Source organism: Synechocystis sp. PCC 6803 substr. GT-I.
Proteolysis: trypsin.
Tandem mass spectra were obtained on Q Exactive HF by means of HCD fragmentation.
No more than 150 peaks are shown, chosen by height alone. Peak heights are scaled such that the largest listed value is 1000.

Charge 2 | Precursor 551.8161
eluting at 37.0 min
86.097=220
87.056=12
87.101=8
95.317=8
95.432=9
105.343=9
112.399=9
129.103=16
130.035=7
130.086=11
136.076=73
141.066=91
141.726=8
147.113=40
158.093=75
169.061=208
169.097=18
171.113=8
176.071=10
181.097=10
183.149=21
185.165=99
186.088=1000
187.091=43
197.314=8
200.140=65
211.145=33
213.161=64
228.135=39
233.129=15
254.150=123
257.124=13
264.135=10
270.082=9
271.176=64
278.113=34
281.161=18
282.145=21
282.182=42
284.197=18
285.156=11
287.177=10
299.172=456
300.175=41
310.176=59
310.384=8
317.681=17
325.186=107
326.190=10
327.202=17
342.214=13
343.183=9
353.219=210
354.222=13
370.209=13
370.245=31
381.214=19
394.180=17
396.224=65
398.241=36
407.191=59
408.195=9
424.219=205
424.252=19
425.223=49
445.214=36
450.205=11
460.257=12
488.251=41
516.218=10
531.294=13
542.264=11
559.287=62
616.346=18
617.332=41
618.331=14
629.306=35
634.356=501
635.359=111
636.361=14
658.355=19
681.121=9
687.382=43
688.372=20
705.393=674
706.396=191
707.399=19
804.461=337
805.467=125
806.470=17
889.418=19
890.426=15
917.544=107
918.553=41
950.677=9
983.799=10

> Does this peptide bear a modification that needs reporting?
No, nothing to report.

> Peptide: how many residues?
10 amino acid residues.

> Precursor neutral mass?
Subtract 1.00728 from the m/z and multiply the result by 2: 1101.618 Da.

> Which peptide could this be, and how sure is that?
1. ANLVAPINYK	99%

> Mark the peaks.
86.097,imm. L/I
87.056,imm. N
87.101,imm. L/I 13C
129.103,y1-H2O
130.086,y1-NH3
136.076,imm. Y
147.113,y1
158.093,a2
169.061,b2-NH3
169.097,internal-AP
171.113,internal-VA
183.149,internal-PI-CO
185.165,internal-LV-CO
186.088,b2
187.091,b2 13C
200.140,internal-NL-CO
211.145,internal-PI
213.161,internal-LV
228.135,internal-NL
271.176,a3
278.113,internal-NY
281.161,b3-H2O
282.145,b3-NH3
282.182,internal-API
284.197,internal-LVA
299.172,b3
300.175,b3 13C
310.176,y2
317.681,y5++
325.186,internal-PIN
326.190,internal-PIN 13C
327.202,internal-NLV
370.245,a4
381.214,b4-NH3
396.224,internal-APIN
398.241,b4
407.191,y3-NH3
408.195,y3-NH3 13C
424.219,y3
425.223,y3 13C
488.251,internal-PINY
617.332,y5-NH3
618.331,y5-NH3 13C
634.356,y5
635.359,y5 13C
636.361,y5 13C2
688.372,y6-NH3
705.393,y6
706.396,y6 13C
707.399,y6 13C2
804.461,y7
805.467,y7 13C
806.470,y7 13C2
917.544,y8
918.553,y8 13C

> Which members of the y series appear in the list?
y1, y2, y3, y5, y6, y7 and y8.